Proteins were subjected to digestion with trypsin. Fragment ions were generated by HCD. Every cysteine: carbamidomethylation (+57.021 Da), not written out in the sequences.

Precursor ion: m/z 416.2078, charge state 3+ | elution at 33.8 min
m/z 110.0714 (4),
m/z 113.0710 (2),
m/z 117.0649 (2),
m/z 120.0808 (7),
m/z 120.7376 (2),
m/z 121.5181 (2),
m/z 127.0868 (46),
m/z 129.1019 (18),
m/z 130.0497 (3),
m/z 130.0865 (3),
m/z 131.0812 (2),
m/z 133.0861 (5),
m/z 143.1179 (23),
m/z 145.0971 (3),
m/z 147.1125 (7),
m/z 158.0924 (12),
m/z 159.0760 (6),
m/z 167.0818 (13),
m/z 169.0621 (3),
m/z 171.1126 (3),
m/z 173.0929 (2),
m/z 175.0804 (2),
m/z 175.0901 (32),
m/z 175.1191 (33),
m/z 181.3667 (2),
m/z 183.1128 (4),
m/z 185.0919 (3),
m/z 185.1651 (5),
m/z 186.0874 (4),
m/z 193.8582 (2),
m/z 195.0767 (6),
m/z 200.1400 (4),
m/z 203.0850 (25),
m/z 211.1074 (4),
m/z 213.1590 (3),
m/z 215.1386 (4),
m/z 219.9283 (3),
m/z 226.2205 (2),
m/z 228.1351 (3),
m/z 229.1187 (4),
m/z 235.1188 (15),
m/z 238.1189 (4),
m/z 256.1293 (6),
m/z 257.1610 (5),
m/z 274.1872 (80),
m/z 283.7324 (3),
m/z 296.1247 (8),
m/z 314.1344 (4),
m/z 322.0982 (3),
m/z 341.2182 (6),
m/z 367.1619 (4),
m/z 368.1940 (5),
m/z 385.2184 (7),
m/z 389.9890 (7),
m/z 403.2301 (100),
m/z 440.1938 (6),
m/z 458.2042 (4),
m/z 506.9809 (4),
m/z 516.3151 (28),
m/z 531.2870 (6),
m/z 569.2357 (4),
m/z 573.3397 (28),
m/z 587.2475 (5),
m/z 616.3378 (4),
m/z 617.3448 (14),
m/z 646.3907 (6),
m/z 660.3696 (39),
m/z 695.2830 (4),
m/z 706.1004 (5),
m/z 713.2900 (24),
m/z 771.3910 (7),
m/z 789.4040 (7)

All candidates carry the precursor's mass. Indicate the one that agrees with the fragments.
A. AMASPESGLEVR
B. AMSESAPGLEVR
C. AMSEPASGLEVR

A
Matched b and y fragment ions: 10 for A, 6 for B and 8 for C.

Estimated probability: 99%
Marked peaks: int(AS-CO) = 131.0812; int(GL-CO) = 143.1179; y1-NH3+ = 158.0924; int(AS) = 159.0760; int(SP-H2O) = 167.0818; int(GL) = 171.1126; a2+ = 175.0901; y1+ = 175.1191; int(SP) = 185.0919; b2+ = 203.0850; int(EV-H2O) = 211.1074; int(EV) = 229.1187; int(ASP-H2O) = 238.1189; int(ASP) = 256.1293; y2-NH3+ = 257.1610; y2+ = 274.1872; int(SPE-H2O) = 296.1247; int(SPE) = 314.1344; y3-H2O+ = 385.2184; y3+ = 403.2301; b5-H2O+ = 440.1938; b5+ = 458.2042; y4+ = 516.3151; b6-H2O+ = 569.2357; y5+ = 573.3397; b6+ = 587.2475; y6+ = 660.3696; b8-H2O+ = 713.2900; y7-H2O+ = 771.3910; y7+ = 789.4040